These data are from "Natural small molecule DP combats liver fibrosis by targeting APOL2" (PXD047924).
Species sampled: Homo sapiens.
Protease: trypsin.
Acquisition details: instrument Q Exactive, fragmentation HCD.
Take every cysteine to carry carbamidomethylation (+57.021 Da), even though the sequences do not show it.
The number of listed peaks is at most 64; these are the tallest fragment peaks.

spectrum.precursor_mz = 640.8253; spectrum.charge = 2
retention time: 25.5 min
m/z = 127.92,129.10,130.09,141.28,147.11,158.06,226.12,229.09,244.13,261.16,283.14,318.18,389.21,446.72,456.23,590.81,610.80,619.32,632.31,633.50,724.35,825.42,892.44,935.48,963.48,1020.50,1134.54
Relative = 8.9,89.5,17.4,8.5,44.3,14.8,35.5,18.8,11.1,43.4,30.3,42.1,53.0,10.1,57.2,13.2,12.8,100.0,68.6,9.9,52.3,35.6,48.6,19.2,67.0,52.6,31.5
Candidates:
- [Carbamyl]-GGAARPNGPAAGNK | 90%
Modified residues: carbamylation on the N-terminus | Molecular formula: C51H85N21O18 | Mass error: -1.6 ppm | Explained intensity: 83% | Backbone bonds with an ion: 9 of 13 | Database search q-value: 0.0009 | From protein: Ras-related protein Rab-5C (RAB5C, P51148) | Neutral mass: 1279.636 Da
Peaks accounted for:
| m/z | ion |
|---|---|
| 129.10 | y1-H2O |
| 130.09 | y1-NH3 |
| 147.11 | y1 |
| 158.06 | b2 |
| 226.12 | internal GPA |
| 229.09 | b3 |
| 244.13 | y2-NH3 |
| 261.16 | y2 |
| 318.18 | y3 |
| 389.21 | y4 |
| 446.72 | b10^2 |
| 456.23 | b5 |
| 590.81 | y13^2 |
| 632.31 | parent-NH3^2 |
| 724.35 | b8 |
| 825.42 | y9 |
| 892.44 | b10 |
| 935.48 | a11 |
| 963.48 | b11 |
| 1020.50 | b12 |
| 1134.54 | b13 |